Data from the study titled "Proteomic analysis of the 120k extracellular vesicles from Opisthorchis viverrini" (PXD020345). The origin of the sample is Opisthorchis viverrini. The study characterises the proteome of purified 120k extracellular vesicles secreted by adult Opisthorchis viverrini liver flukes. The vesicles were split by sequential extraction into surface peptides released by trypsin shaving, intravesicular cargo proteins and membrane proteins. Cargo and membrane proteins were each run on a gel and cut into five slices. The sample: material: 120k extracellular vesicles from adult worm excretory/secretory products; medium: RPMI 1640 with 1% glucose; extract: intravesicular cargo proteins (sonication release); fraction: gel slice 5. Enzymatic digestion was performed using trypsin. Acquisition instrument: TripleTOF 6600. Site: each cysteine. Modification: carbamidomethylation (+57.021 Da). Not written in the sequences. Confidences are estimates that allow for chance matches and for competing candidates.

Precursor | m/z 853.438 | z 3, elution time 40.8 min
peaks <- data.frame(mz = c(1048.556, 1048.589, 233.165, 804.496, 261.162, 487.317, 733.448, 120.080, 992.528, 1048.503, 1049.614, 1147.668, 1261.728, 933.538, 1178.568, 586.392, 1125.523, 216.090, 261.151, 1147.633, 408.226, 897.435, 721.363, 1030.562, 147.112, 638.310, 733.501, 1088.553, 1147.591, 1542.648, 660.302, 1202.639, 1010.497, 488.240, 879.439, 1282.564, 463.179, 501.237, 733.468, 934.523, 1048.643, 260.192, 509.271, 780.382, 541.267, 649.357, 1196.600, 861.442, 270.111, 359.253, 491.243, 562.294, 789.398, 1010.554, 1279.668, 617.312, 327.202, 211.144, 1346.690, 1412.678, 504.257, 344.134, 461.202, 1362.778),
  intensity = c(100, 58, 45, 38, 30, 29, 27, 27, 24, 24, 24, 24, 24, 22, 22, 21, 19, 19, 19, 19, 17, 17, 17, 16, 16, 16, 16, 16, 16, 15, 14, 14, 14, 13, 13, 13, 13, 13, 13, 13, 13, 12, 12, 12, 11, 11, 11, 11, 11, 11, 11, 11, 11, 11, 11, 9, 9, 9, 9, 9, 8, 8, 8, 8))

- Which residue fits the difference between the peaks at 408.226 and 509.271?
  The peaks are 101.045 apart, matching threonine (T) with residue mass 101.048.

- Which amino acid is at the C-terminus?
  Lysine (K)

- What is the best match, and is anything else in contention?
  LFFTETSALDATNVDEAFVQVLK [0.99]

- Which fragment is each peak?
  147.11 y1; 260.19 y2; 359.25 y3; 487.32 y4; 586.39 y5; 733.47 y6; 804.50 y7; 933.54 y8; 1048.56 y9; 1147.63 y10; 1261.73 y11; 1362.78 y12; 261.16 b2; 408.23 b3; 509.27 b4; 638.31 b5; 897.44 b8; 1010.50 b9; 1125.52 b10; 1196.60 b11; 1030.56 y9-H2O; 721.36 b6-H2O; 879.44 b8-H2O; 992.53 b9-H2O; 1178.57 b11-H2O; 1279.67 b12-H2O; 233.17 a2; 327.20 internal VQV; 463.18 internal DEAF; 120.08 imm. F

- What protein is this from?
  Ras family protein (T265_09699, A0A074ZFW2), residues 171 to 193.

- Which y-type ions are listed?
  y1, y2, y3, y4, y5, y6, y7, y8, y9, y10, y11 and y12.

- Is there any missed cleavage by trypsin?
  Zero missed sites.

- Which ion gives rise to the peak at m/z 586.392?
  The signal at m/z 586.392 corresponds to y5, namely the last 5 residues (VQVLK), charge 1+.